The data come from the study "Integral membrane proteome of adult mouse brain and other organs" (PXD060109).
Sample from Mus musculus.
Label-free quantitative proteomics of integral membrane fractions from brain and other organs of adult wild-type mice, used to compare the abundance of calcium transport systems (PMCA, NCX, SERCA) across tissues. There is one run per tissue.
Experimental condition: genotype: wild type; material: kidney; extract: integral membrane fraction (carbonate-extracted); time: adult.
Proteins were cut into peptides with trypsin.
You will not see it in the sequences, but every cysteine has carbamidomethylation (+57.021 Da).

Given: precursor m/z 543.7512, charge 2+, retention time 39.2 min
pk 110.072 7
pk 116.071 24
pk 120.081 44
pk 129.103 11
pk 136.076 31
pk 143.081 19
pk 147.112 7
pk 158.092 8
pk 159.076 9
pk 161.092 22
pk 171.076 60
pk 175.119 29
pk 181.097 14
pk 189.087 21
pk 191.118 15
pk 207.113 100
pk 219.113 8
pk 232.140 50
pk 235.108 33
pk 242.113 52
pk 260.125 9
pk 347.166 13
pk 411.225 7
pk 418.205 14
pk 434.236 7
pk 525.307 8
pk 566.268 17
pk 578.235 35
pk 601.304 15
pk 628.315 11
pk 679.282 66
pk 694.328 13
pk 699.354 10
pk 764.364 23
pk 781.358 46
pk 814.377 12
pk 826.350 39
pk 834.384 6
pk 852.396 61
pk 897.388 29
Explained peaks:
* 175.119 = y1
* 566.268 = y4
* 694.328 = y5
* 781.358 = y6
* 852.396 = y7
* 235.108 = b2
* 158.092 = y1-NH3
* 834.384 = y7-H2O
* 207.113 = a2
* 120.081 = immonium F
* 136.076 = immonium Y
Rank 1: SFASQNNYR (99%)
Chemical formula: C46H67N15O16
Mass error: -1.1 ppm
Share of listed intensity explained: 39%
Cleavages seen: 5 of 8
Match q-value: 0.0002
Protein match: Sodium-independent sulfate anion transporter (Slc26a11, Q80ZD3)
Observed mass: 1085.488 Da
Order not shown by the fragments: S1-F2, N6-Y8